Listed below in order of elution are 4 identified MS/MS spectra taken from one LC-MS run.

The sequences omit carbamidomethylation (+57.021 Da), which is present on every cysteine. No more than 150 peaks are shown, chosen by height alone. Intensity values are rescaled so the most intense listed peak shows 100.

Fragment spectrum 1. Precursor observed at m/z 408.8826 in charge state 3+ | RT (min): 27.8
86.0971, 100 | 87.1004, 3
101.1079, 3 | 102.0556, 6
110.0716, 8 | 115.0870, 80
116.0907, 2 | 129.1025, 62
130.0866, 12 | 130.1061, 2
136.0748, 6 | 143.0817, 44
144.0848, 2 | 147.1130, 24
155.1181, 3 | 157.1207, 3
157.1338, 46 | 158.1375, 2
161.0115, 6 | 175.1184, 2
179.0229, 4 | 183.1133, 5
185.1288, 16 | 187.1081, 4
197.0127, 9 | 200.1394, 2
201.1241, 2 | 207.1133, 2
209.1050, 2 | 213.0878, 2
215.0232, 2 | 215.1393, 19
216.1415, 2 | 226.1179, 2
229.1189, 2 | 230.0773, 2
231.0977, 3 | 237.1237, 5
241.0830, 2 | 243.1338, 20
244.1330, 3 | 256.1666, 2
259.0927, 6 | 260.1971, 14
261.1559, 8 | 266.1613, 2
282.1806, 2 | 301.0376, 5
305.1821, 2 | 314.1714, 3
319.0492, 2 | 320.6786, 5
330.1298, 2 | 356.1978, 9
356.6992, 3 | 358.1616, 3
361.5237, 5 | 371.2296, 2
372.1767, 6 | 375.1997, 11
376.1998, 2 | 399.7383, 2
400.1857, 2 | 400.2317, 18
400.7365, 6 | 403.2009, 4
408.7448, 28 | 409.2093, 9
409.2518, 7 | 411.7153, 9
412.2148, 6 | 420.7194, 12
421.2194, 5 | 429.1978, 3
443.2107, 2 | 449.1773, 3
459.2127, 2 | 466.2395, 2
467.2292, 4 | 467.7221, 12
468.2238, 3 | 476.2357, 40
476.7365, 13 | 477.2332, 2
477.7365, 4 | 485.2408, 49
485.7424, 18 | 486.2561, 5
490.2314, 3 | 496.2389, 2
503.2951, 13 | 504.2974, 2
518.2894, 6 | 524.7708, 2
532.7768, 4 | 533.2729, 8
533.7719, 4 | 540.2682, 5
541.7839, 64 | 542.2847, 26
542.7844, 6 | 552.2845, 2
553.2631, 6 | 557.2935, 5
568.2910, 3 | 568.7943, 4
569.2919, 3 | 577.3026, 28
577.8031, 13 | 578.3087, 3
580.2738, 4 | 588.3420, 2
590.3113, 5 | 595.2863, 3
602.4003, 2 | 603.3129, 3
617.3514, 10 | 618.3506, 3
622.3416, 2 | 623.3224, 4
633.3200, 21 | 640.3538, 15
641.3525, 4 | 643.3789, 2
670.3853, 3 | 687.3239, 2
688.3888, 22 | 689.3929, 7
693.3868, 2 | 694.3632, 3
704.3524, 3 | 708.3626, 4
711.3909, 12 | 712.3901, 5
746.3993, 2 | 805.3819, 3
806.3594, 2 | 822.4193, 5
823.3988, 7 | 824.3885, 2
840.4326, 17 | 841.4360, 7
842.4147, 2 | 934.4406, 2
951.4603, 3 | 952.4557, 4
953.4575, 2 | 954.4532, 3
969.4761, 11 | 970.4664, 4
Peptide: AAIEEAHKNNK
Est. probability: 0.99
Peak assignments: 86.0971 [immonium L/I], 115.0870 [a2], 541.7839 [y9 2+], 129.1025 [y1-H2O], 485.2408 [y8 2+], 157.1338 [internal-AI-CO], 143.0817 [b2], 476.2357 [y8-H2O 2+], 577.3026 [y10 2+], 542.2847 [y9 2+ M+1], 147.1130 [y1], 243.1338 [internal-IE], 215.1393 [internal-IE-CO], 485.7424 [y8 2+ M+1], 840.4326 [y7], 185.1288 [internal-AI], 640.3538 [y5], 476.7365 [y8-H2O 2+ M+1], 577.8031 [y10 2+ M+1], 503.2951 [y4], 130.0866 [y1-NH3], 711.3909 [y6], 420.7194 [y7 2+], 969.4761 [y8], 375.1997 [y3], 411.7153 [y7-H2O 2+], 356.1978 [y6 2+], 261.1559 [y2], 533.2729 [y9-NH3 2+], 110.0716 [immonium H], 841.4360 [y7 M+1], 823.3988 [y7-NH3], 102.0556 [immonium E], 259.0927 [internal-EE], 372.1767 [internal-IEE], 542.7844 [y9 2+ M+2], 412.2148 [y7-H2O 2+ M+1], 320.6786 [y5 2+], 361.5237 [y9 3+], 421.2194 [y7 2+ M+1], 822.4193 [y7-H2O], 712.3901 [y6 M+1], 952.4557 [y8-NH3], 623.3224 [y5-NH3], 532.7768 [y9-H2O 2+], 641.3525 [y5 M+1], 568.7943 [y10-NH3 2+], 533.7719 [y9-NH3 2+ M+1], 87.1004 [immonium L/I M+1], 356.6992 [y6 2+ M+1], 231.0977 [internal-EE-CO], 101.1079 [immonium K], 578.3087 [y10 2+ M+2], 951.4603 [y8-H2O], 569.2919 [y10-NH3 2+ M+1], 694.3632 [y6-NH3], 314.1714 [internal-AIE], 443.2107 [internal-AIEE], 216.1415 [internal-IE-CO M+1], 266.1613 [internal-HK], 256.1666 [b3], 241.0830 [internal-EE-H2O], 130.1061 [y1-H2O M+1], 158.1375 [internal-AI-CO M+1], 466.2395 [internal-EAHK], 209.1050 [internal-AH], 953.4575 [y8-NH3 M+1], 144.0848 [b2 M+1], 330.1298 [internal-EEA], 496.2389 [b5-H2O], 504.2974 [y4 M+1], 376.1998 [y3 M+1], 116.0907 [a2 M+1]

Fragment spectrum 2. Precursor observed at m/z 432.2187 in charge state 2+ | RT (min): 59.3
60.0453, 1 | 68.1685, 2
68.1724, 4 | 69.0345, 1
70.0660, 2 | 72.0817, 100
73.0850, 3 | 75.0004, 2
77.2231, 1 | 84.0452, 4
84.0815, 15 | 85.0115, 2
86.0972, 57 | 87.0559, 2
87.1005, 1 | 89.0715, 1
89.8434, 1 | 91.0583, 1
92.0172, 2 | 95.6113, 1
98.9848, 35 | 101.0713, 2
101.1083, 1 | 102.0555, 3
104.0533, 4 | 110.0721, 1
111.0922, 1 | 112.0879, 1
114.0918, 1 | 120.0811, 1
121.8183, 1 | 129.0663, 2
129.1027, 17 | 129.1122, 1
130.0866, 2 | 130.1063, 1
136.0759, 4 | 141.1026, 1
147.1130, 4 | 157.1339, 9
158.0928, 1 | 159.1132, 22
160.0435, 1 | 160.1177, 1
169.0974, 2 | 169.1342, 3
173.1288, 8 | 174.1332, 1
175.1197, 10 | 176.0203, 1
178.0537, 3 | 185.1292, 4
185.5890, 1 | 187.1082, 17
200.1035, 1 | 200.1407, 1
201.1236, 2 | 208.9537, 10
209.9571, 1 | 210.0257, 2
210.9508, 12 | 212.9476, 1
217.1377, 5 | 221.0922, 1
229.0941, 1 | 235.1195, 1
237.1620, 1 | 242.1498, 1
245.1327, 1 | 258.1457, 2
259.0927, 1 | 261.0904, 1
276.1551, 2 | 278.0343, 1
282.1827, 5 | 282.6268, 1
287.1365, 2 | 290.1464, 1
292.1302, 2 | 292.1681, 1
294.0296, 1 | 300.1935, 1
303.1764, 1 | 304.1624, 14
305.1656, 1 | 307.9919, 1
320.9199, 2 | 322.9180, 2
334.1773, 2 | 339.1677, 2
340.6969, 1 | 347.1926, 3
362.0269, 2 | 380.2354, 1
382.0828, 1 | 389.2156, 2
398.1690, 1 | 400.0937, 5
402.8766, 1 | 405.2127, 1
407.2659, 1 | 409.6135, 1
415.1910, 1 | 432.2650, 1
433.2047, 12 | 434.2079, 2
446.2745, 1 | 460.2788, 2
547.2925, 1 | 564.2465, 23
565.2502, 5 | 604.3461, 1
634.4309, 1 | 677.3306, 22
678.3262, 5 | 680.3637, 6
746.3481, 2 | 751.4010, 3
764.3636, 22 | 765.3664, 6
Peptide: VSLMEER
Est. probability: 0.99
Peak assignments: 72.0817 [immonium V], 86.0972 [immonium L/I], 564.2465 [y4], 159.1132 [a2], 764.3636 [y6], 677.3306 [y5], 187.1082 [b2], 304.1624 [y2], 175.1197 [y1], 173.1288 [internal-SL-CO], 765.3664 [y6 M+1], 217.1377 [internal-LM-CO], 282.1827 [b3-H2O], 565.2502 [y4 M+1], 104.0533 [immonium M], 84.0452 [immonium E-H2O], 102.0555 [immonium E], 73.0850 [immonium V M+1], 201.1236 [internal-SL], 746.3481 [y6-H2O], 287.1365 [y2-NH3], 339.1677 [y5 2+], 169.0974 [b2-H2O], 245.1327 [internal-LM], 158.0928 [y1-NH3], 60.0453 [immonium S], 300.1935 [b3], 282.6268 [y4 2+], 129.1122 [immonium R], 174.1332 [internal-SL-CO M+1], 160.1177 [a2 M+1], 112.0879 [immonium R-NH3], 87.1005 [immonium L/I M+1], 261.0904 [internal-ME], 305.1656 [y2 M+1], 415.1910 [y3-H2O], 259.0927 [internal-EE]

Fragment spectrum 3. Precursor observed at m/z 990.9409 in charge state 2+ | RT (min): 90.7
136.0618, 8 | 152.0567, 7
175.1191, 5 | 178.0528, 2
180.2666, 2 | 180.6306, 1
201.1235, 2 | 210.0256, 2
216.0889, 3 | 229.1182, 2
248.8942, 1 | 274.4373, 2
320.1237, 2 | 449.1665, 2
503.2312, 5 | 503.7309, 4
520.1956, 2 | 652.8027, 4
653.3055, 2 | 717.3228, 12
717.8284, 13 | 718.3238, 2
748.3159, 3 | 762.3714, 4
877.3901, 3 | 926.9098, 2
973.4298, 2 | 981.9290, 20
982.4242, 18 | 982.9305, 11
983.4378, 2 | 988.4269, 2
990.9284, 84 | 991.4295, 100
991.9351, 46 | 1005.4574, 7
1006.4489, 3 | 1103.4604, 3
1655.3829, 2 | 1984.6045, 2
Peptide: EVFGDEAIDENGEMNRR
Est. probability: 0.90
Peak assignments: 981.9290 [p-H2O 2+], 982.4242 [p-H2O 2+ M+1], 717.8284 [y12 2+ M+1], 717.3228 [y12 2+], 982.9305 [p-H2O 2+ M+2], 1005.4574 [y8], 503.2312 [y8 2+], 175.1191 [y1], 652.8027 [y11 2+], 503.7309 [y8 2+ M+1], 762.3714 [y6], 748.3159 [b7], 1103.4604 [y9-NH3], 988.4269 [y8-NH3], 718.3238 [y12 2+ M+2], 320.1237 [internal-FGD], 201.1235 [a2], 653.3055 [y11 2+ M+1], 229.1182 [b2], 983.4378 [p-H2O 2+ M+3], 449.1665 [internal-FGDE]

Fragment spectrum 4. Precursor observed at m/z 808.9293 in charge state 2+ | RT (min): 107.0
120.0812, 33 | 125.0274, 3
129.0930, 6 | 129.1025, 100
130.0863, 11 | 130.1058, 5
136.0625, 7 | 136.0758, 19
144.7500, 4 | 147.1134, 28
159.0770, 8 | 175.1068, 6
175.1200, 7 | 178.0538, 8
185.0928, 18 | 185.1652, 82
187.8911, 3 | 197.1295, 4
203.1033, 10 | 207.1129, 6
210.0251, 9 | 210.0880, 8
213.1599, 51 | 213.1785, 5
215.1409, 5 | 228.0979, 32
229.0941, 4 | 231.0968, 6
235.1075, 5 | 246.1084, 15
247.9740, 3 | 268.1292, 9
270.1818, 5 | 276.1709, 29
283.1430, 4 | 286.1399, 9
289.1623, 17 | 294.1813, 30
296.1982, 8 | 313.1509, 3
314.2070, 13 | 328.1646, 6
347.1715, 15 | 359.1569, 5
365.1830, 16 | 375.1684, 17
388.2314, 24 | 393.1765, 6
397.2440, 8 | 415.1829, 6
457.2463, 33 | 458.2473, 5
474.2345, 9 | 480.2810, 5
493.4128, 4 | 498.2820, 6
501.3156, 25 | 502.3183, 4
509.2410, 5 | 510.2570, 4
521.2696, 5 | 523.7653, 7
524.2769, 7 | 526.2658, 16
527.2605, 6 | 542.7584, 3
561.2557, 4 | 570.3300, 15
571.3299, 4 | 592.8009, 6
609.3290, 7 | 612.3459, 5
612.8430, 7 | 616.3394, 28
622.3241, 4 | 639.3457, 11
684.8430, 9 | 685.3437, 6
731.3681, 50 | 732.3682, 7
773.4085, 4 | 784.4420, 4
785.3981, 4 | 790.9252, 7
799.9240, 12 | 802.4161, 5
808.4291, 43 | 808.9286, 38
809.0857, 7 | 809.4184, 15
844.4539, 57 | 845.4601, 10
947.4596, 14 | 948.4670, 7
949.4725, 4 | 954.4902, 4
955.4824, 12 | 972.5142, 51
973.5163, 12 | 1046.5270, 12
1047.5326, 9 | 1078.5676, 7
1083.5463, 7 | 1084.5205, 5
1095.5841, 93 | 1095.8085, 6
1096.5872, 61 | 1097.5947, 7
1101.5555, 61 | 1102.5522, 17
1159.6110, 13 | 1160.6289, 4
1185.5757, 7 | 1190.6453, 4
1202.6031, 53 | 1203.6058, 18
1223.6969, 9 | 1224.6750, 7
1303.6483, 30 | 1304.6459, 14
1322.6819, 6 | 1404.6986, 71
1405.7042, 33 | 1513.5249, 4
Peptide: VITTTEQIDDIVNR
Est. probability: 0.99
Peak assignments: 185.1652 [a2], 1404.6986 [y12], 1101.5555 [y9], 844.4539 [y7], 1202.6031 [y10], 972.5142 [y8], 213.1599 [b2], 731.3681 [y6], 808.9286 [p 2+], 1405.7042 [y12 M+1], 1303.6483 [y11], 616.3394 [y5], 501.3156 [y4], 388.2314 [y3], 185.0928 [internal-TT-H2O], 1203.6058 [y10 M+1], 289.1623 [y2], 1102.5522 [y9 M+1], 1304.6459 [y11 M+1], 314.2070 [b3], 799.9240 [p-H2O 2+], 973.5163 [y8 M+1], 955.4824 [y8-NH3], 845.4601 [y7 M+1], 203.1033 [internal-TT], 296.1982 [b3-H2O], 397.2440 [b4-H2O], 1185.5757 [y10-NH3], 175.1200 [y1], 1083.5463 [y9-H2O], 732.3682 [y6 M+1], 231.0968 [internal-TE], 592.8009 [y10-H2O 2+], 175.1068 [internal-TT-CO], 1084.5205 [y9-NH3], 359.1569 [internal-TEQ], 215.1409 [internal-IT], 773.4085 [b7], 502.3183 [y4 M+1], 197.1295 [internal-IT-H2O]
Apparently also in the isolation window: ASSFKPTNNVIYFK/2 at m/z 808.43, with 147.1134 [y1], 159.0770 [b2], 246.1084 [b3], 294.1813 [y2], 393.1765 [b4], 457.2463 [y3], 521.2696 [b5], 570.3300 [y4], 947.4596 [b9], 1046.5270 [b10], 1095.5841 [y9], 1159.6110 [b11], 1322.6819 [b12]

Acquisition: The sample originates from Staphylococcus aureus. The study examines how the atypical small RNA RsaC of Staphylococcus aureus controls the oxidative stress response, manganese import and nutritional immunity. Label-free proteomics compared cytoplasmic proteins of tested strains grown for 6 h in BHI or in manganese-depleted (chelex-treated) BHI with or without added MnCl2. Experimental condition: material: cytoplasmic proteins; method: label-free nanoLC-MS/MS. The digestion used trypsin.